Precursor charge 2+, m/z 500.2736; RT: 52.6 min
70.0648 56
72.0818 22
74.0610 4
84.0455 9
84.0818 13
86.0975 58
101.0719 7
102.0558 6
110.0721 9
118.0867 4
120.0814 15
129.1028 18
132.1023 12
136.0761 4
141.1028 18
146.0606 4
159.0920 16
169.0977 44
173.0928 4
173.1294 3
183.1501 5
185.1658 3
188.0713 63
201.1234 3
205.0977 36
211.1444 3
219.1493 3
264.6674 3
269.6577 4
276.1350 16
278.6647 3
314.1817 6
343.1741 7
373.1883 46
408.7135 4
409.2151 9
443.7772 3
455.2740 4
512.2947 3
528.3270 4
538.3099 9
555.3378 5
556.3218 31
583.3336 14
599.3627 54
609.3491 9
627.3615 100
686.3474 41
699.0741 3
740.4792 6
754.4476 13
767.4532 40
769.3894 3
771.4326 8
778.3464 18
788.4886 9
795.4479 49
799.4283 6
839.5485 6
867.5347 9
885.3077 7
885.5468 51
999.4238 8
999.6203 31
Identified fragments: 627.3615 [b6], 86.0975 [imm L/I], 70.0648 [imm P], 599.3627 [a6], 795.4479 [b8], 373.1883 [y3], 169.0977 [int. AP], 767.4532 [a8], 205.0977 [y1], 556.3218 [b5], 141.1028 [int. AP-28], 276.1350 [y2], 159.0920 [imm W], 609.3491 [b6-18], 538.3099 [b5-18], 314.1817 [b6^2], 455.2740 [b4], 173.0928 [int. TA], 74.0610 [imm T], 528.3270 [a5], 269.6577 [b5-18^2], 278.6647 [b5^2]
Assignment: RLANTAPAW
Match confidence: 99%
PTMs: none | Molecular formula: C45H70N14O12 | Monoisotopic mass: 998.5298 Da | Precursor mass error: +2.9 ppm | Matched intensity: 57% | Cleavages seen: 5 of 8 | Protein: SWI/SNF-related matrix-associated actin-dependent regulator of chromatin subfamily B member 1 (SMARCB1, Q12824) | Taxon: Homo sapiens

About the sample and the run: Source organism: Homo sapiens. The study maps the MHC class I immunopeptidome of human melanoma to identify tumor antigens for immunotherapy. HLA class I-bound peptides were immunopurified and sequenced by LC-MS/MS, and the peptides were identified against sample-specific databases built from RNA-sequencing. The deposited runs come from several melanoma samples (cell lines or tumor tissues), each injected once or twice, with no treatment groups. Recorded for this sample: extract: MHC class I immunoprecipitated peptides. No protease was used to prepare these peptides. Instrument = orbitrap.